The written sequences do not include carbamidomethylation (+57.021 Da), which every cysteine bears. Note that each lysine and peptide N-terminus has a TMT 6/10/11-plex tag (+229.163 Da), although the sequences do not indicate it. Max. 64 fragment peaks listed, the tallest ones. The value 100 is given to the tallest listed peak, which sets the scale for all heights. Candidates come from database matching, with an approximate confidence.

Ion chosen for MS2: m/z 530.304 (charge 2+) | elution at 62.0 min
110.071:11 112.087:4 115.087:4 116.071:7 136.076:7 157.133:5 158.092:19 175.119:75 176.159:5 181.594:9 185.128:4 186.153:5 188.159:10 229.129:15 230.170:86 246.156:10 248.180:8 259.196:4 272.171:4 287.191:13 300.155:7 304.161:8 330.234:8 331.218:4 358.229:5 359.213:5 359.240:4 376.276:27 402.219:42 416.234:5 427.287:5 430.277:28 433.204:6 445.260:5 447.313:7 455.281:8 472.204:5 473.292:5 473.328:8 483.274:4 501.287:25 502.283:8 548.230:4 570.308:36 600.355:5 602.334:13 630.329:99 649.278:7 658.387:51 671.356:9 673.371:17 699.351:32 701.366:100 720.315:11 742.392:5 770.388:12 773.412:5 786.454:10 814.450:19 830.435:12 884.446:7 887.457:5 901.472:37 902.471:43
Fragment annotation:
y1 +R	175.119
y2 +A	246.156
y3 +I	359.240
y4 +A	430.277
y6 +VE	658.387
y7 +D	773.412
b1 +G	287.191
b2 +D	402.219
b3 +V	501.287
b4 +E	630.329
b5 +A	701.366
b6 +I	814.450
y1-NH3	158.092
y2-NH3	229.129
b3-H2O	483.274
a1	259.196
a3	473.292
a4	602.334
a5	673.371
a6	786.454
internal AI-CO	157.133
internal AI	185.128
internal VEA	300.155
imm. R-NH3	112.087
whole tag	230.170
First choice: GDVEAIAR
Estimated confidence: confident, 99%
Mods: only the fixed ones
Intensity explained: 62%
Bonds covered: 7 of 7
From protein: Essential for reactive oxygen species protein (CYBC1, A0A8D1AQX3)
Protein positions: 269-276
Taxon: Sus scrofa
Precursor neutral mass: 1058.593 Da

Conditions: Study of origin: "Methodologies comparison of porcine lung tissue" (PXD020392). organism=Sus scrofa domesticus. Sample conditions: material: lung tissue; tmt mix: control and hydrogen sulfide inhalation lung samples; fraction: fraction 4. Proteins were subjected to digestion with trypsin. Spectra were acquired by HCD fragmentation; the instrument was Orbitrap Fusion Lumos.